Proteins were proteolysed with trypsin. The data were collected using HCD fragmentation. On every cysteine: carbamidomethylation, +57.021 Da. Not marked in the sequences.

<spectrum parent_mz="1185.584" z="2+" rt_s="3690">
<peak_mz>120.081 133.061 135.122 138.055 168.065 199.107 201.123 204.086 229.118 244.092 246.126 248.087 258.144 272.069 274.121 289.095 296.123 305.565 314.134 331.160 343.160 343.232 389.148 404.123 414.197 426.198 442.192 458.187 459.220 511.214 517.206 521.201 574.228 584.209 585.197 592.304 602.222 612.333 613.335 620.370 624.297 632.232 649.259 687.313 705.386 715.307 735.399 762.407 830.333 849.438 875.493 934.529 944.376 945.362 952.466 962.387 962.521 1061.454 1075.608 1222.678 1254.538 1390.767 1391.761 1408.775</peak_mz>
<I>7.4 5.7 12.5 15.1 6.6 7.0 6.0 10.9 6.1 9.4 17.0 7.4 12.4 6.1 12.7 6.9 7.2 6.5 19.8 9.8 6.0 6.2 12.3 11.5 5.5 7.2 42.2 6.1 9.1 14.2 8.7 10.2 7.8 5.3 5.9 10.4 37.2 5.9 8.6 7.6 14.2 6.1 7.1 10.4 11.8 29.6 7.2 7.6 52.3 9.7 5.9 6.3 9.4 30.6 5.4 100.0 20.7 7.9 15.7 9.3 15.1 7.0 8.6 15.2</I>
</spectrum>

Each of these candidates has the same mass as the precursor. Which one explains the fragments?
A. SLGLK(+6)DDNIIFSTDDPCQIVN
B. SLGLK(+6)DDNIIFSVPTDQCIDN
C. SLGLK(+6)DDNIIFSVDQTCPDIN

Choice B (SLGLK(+6)DDNIIFSVPTDQCIDN).

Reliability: near certain, 99%
Labelled peaks: 133.06 = y1, 248.09 = y2, 521.20 = y4, 649.26 = y5, 962.39 = y8, 1061.45 = y9, 201.12 = b2, 258.14 = b3, 620.37 = b6, 735.40 = b7, 849.44 = b8, 962.52 = b9, 1075.61 = b10, 1222.68 = b11, 1408.78 = b13, 343.16 = y3-H2O, 632.23 = y5-NH3, 944.38 = y8-H2O, 945.36 = y8-NH3, 1390.77 = b13-H2O, 934.53 = a9, 296.12 = int(PTD-H2O), 314.13 = int(PTD), 389.15 = int(CID), 404.12 = int(DQC), 442.19 = int(PTDQ), 458.19 = int(DDNI), 517.21 = int(DQCI), 602.22 = int(PTDQC), 715.31 = int(PTDQCI), 120.08 = immonium F, 1391.76 = b13-H2O 13C